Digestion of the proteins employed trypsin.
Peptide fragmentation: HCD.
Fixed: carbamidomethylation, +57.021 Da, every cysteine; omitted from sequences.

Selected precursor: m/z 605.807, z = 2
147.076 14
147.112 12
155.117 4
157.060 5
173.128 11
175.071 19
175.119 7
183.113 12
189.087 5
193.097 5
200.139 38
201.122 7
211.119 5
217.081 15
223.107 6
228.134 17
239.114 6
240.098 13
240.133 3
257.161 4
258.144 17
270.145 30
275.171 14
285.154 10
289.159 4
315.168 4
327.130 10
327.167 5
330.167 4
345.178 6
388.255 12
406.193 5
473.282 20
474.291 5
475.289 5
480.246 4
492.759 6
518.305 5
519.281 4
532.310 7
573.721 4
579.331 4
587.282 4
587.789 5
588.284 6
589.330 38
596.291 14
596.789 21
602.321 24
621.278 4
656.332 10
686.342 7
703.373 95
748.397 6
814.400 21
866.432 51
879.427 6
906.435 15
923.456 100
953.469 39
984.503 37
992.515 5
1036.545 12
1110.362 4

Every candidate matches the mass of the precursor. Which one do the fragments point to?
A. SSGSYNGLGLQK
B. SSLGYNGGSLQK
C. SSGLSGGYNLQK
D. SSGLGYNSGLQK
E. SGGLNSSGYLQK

The answer is B. How many b and y ions does each candidate match? 5 for A, 12 for B, 7 for C, 8 for D and 4 for E.

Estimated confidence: 99%
Ion assignments: a2 at 147.08, y1 at 147.11, b2-H2O at 157.06, internal SL-CO at 173.13, b2 at 175.07, internal SL-H2O at 183.11, internal SL at 201.12, y2-H2O at 257.16, y2-NH3 at 258.14, b3-H2O at 270.15, y2 at 275.17, internal GGSL at 315.17, b4-H2O at 327.17, b4 at 345.18, y3 at 388.26, y4 at 475.29, y5 at 532.31, y6 at 589.33, y7-NH3 at 686.34, y7 at 703.37, y8 at 866.43, y9-NH3 at 906.44, y9 at 923.46, y10 at 1036.55